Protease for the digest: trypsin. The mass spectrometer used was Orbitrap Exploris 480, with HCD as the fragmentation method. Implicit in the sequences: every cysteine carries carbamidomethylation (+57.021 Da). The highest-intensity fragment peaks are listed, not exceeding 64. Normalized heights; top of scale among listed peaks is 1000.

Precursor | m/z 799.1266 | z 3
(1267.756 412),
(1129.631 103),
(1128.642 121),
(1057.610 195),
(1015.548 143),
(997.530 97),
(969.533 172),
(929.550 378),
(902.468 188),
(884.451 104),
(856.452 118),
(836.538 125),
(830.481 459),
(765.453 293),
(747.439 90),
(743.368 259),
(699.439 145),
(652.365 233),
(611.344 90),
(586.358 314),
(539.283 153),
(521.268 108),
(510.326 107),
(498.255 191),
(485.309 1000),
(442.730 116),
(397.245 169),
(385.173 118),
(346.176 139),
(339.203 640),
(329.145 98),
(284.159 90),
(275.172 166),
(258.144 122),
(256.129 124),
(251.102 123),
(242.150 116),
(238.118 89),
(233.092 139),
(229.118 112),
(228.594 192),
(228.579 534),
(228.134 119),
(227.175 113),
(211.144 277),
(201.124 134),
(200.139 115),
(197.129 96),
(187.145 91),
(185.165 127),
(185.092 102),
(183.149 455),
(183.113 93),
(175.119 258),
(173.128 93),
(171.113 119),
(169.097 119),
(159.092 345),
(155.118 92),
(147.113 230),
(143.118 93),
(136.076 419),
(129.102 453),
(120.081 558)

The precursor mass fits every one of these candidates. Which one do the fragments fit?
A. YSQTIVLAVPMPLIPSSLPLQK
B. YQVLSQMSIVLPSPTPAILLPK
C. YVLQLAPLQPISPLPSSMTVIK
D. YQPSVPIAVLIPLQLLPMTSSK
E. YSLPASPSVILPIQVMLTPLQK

E (YSLPASPSVILPIQVMLTPLQK). Totals of matched b and y ions: 4 for A, 1 for B, 1 for C, 2 for D and 13 for E.

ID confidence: 99%
Fragment ions:
| m/z | ion |
|---|---|
| 129.10 | y1-18 |
| 136.08 | Y immonium |
| 147.11 | y1 |
| 233.09 | b2-18 |
| 238.12 | internal PAS-18 |
| 251.10 | b2 |
| 256.13 | internal PAS |
| 258.14 | y2-17 |
| 275.17 | y2 |
| 284.16 | internal PSV |
| 339.20 | internal PIQ |
| 346.18 | b3-18 |
| 397.25 | internal PSVI |
| 485.31 | y4 |
| 510.33 | internal PSVIL |
| 539.28 | internal PASPSV |
| 586.36 | y5 |
| 699.44 | y6 |
| 830.48 | y7 |
| 884.45 | b9-18 |
| 902.47 | b9 |
| 929.55 | y8 |
| 997.53 | b10-18 |
| 1015.55 | b10 |
| 1057.61 | y9 |
| 1128.64 | b11 |
| 1267.76 | y11 |